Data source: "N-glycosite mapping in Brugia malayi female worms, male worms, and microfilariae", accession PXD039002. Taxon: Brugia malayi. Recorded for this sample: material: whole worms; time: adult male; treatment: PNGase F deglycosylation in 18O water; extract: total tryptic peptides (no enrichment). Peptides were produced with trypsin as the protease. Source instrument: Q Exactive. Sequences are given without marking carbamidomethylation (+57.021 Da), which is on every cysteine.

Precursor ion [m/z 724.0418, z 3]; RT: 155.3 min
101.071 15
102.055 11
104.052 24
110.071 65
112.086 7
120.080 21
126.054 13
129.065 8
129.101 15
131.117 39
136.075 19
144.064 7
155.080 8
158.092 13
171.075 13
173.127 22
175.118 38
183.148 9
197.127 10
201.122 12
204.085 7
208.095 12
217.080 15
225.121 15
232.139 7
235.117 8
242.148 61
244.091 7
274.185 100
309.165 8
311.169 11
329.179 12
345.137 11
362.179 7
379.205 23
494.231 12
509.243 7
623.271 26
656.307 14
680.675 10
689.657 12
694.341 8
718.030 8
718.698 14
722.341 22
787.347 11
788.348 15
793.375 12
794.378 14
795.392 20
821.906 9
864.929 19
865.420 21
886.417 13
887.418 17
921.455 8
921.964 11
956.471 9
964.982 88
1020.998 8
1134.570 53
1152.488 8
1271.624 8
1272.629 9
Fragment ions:
mz,ion
175.12,y_1
274.19,y_2
694.34,y_6
795.39,y_7
1134.57,y_10
1271.62,y_11
864.93,y_15^2
921.46,y_16^2
964.98,y_17^2
242.15,b_2
329.18,b_3
158.09,y_1-17
956.47,y_17-17^2
225.12,b_2-17
311.17,b_3-18
718.03,precursor-18^3
173.13,int(SL-28)
201.12,int(SL)
217.08,int(SE)
235.12,int(HP)
345.14,int(SEQ)
379.21,int(QLH)
101.07,immonium Q
102.06,immonium E
110.07,immonium H
112.09,immonium R-17
136.08,immonium Y
921.96,y_16^2 isotope
1272.63,y_11 isotope
Matches:
* LQSLSEQLHPLETAYADVR - 0.99
Modifications: none | Error: -1.4 ppm | Bond coverage: 9 of 18 | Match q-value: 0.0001 | Observed mass: 2169.104 Da | Residues the ladder does not order: L1-Q2, S5-L8, P10-E12, A14-D17